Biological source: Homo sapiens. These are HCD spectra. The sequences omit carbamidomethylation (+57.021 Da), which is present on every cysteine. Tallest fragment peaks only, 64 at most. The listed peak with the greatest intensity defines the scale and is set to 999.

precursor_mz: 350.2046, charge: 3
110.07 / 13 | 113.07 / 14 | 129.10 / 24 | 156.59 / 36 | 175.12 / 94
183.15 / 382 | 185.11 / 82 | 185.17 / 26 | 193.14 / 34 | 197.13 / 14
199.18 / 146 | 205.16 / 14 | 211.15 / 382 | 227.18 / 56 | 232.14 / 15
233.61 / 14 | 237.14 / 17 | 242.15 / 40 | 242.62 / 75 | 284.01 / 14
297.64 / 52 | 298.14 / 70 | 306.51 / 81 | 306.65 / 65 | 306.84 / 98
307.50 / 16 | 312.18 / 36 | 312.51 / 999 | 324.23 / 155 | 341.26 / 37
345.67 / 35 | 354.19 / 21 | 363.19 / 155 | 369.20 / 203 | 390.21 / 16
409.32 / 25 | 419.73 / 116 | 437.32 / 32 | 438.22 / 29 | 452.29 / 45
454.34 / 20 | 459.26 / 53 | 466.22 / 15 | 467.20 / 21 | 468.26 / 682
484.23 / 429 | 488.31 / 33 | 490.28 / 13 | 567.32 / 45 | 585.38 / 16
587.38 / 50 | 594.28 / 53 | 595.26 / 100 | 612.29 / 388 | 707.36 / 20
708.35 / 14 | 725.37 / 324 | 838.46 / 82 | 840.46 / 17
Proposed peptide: IPLIQN(deam)GHR, secure, 99%
Chemical formula: C46H77N15O13 | Precursor mass error: +9.0 ppm | Share of listed intensity explained: 86% | Protein match: G-patch domain and KOW motifs-containing protein (GPKOW, Q92917) | Residues: 71-79 | Protein's organism: Homo sapiens | Neutral mass: 1047.592 Da
Peak identities: y1 = 175.12; y2 = 312.18; y2(2+) = 156.59; y3 = 369.20; y3(2+) = 185.11; y4 = 484.23; y4(2+) = 242.62; y5 = 612.29; y5(2+) = 306.65; y6 = 725.37; y6(2+) = 363.19; y7 = 838.46; y7(2+) = 419.73; y8(2+) = 468.26; y8(3+) = 312.51; b2 = 211.15; b3 = 324.23; b4 = 437.32; y4-H2O = 466.22; y4-NH3 = 467.20; y5-NH3 = 595.26; y5-NH3(2+) = 298.14; y6-NH3 = 708.35; a2 = 183.15; a4 = 409.32; internal LI-CO = 199.18; internal LI = 227.18; internal IQ = 242.15; internal PLIQ = 452.29; internal PLIQN(deam) = 567.32; imm. H = 110.07